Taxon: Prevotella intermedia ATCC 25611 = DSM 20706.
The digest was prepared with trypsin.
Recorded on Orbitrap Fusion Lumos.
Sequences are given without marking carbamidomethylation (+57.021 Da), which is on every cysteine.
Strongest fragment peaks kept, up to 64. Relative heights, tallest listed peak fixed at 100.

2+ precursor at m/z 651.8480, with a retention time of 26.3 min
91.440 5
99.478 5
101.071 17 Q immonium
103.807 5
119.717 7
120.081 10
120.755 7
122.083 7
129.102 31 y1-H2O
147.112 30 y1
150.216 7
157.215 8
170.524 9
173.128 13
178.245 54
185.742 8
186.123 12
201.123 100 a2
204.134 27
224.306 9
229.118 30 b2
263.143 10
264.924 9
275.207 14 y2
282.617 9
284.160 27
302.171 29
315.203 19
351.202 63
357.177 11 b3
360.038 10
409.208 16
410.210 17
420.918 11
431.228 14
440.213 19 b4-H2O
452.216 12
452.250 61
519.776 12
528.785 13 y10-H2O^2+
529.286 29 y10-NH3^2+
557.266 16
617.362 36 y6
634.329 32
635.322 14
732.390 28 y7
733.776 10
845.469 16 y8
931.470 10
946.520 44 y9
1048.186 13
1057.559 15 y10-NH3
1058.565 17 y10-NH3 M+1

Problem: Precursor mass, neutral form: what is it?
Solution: 1301.681 Da. Working: subtract the proton mass 1.00728 from the m/z, then multiply by 2.

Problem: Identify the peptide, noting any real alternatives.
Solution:
  DIQTLDGEGVKK - 99%

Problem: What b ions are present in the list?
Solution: b2 and b3.

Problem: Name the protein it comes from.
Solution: Na(+)-translocating NADH-quinone reductase subunit A (nqrA, A0A2M8TJM8), residues 110 to 121.